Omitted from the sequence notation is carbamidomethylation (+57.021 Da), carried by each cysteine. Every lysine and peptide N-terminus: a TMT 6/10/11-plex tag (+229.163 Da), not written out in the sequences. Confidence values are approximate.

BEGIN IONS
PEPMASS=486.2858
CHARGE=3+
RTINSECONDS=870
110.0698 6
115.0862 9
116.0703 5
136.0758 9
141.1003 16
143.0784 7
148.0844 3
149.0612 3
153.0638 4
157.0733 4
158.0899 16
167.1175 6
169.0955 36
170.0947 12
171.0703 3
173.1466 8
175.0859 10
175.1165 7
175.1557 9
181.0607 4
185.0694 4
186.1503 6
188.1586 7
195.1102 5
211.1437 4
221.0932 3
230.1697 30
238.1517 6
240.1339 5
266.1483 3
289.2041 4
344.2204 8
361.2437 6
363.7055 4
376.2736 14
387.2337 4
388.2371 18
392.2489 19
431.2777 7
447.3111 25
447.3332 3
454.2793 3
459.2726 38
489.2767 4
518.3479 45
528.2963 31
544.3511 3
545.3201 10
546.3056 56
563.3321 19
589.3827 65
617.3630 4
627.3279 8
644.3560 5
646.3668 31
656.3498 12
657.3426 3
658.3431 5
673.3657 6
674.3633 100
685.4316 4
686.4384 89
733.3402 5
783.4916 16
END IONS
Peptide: SAASQPPAAAK
Confidence: 0.99
Molecular formula: C58[13C]8H111N15[15N]2O19 | Calculated mass: 1455.8451 Da | Bonds covered: 9 of 10 | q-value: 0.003 | Cleavage: one end was not made by the enzyme | Order taken from the database: S1-A2
Peaks accounted for: y1 (376.2736), y2 (447.3111), y3 (518.3479), y4 (589.3827), y5 (686.4384), y6 (783.4916), y6^2 (392.2489), b2 (388.2371), b3 (459.2726), b4 (546.3056), b5 (674.3633), b4-H2O (528.2963), b5-H2O (656.3498), b5-NH3 (657.3426), a1 (289.2041), a3 (431.2777), a5 (646.3668), int PA-CO (141.1003), int PP-CO (167.1175), int PA (169.0955), int PP (195.1102), int PAA (240.1339), int PPA (266.1483), cleaved tag (230.1697)

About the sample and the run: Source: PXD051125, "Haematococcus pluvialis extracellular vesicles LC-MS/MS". Digestion of the proteins employed trypsin.